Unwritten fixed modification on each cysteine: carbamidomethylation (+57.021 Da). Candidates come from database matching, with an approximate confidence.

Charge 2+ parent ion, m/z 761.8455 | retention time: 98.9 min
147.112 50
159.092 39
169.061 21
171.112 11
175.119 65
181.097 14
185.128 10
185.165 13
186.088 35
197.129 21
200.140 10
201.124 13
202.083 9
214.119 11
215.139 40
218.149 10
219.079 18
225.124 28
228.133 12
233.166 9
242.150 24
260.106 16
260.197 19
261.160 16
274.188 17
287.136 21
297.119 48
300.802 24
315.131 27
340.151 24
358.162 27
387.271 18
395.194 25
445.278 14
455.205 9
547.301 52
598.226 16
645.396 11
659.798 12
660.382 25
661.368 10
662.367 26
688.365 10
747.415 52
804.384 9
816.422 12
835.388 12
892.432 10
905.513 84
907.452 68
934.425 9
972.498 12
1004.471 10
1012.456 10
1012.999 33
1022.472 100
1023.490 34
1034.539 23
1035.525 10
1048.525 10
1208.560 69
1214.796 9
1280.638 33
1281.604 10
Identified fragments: {"1022.472": "y8", "1208.560": "y9", "907.452": "y7", "175.119": "y1", "747.415": "y6", "547.301": "y4", "297.119": "b3-H2O", "159.092": "imm. W", "186.088": "internal GQ", "315.131": "b3", "660.382": "y5", "169.061": "b2-H2O", "287.136": "a3", "387.271": "y3", "274.188": "y2", "598.226": "b5-H2O", "201.124": "internal SI", "659.798": "y10-H2O 2+", "1004.471": "y8-H2O"}
Peptide call: EGQWDCSICLVR (99%)
Modifications: only the fixed ones
Precursor mass error: +3.9 ppm
Share of listed intensity explained: 46%
Protein match: E3 SUMO-protein ligase RanBP2 (Ranbp2, A0A8I5YC36)
Position in protein: 1474-1485
Order not fixed by the main ion series: E1-Q3
Likely co-fragmented peptide: ELDMEPYTVAGVAK, charge 2, m/z 761.88; its peaks: y1 147.112, y2 218.149, b3 358.162, y5 445.278, y7 645.396, y9 905.513

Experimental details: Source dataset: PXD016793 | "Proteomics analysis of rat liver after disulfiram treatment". Origin (species): Rattus norvegicus. Sample details: strain: Sprague-Dawley; material: liver; treatment: none (standard diet alone); dose: 0 mg/kg body weight; medium: standard diet; time: 12 weeks. Digestion protease: trypsin. How were the spectra acquired? On Q Exactive, using HCD.